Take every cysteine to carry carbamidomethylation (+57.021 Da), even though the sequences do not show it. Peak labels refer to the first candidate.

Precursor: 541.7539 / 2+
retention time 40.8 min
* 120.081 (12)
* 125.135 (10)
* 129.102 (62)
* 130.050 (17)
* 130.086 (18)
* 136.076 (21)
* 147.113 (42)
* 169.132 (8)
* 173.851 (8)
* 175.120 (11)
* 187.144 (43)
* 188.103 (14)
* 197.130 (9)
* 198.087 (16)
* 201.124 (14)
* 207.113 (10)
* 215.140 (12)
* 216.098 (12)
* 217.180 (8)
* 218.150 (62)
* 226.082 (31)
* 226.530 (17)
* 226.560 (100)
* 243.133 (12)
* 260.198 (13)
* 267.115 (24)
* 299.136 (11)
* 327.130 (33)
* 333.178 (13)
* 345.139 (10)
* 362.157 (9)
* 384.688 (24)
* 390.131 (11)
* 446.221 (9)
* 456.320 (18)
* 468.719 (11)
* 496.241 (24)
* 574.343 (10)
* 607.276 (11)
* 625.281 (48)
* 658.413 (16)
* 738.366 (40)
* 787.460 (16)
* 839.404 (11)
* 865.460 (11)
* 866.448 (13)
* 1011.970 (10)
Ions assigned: 147.113 -> y1 +K, 218.150 -> y2 +A, 333.178 -> y3 +D, 496.241 -> y4 +Y, 625.281 -> y5 +E, 738.366 -> y6 +L, 839.404 -> y7 +T, 130.050 -> b1 +[Acetyl]-S, 345.139 -> b3 +NT, 129.102 -> y1-H2O, 130.086 -> y1-NH3, 201.124 -> y2-NH3, 607.276 -> y5-H2O, 468.719 -> y8-NH3^2, 226.082 -> b2-H2O, 327.130 -> b3-H2O, 216.098 -> a2, 187.144 -> int(TL-CO), 197.130 -> int(TL-H2O), 215.140 -> int(TL), 243.133 -> int(LE), 136.076 -> immonium Y
Suggested sequence: [Acetyl]-SNTLEYDAK
Posterior probability: 99%
Elemental formula: C46H71N11O19 | Monoisotopic mass: 1081.4928 Da | Bonds covered: 8 of 8 | Protein: NADP-dependent oxidoreductase domain-containing protein (FOMPIDRAFT_1021762, S8G2E3)

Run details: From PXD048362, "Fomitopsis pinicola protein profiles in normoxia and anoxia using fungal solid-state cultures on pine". Sample source (organism): Fomitopsis pinicola. Protease: trypsin. Which instrument? Orbitrap Exploris 480.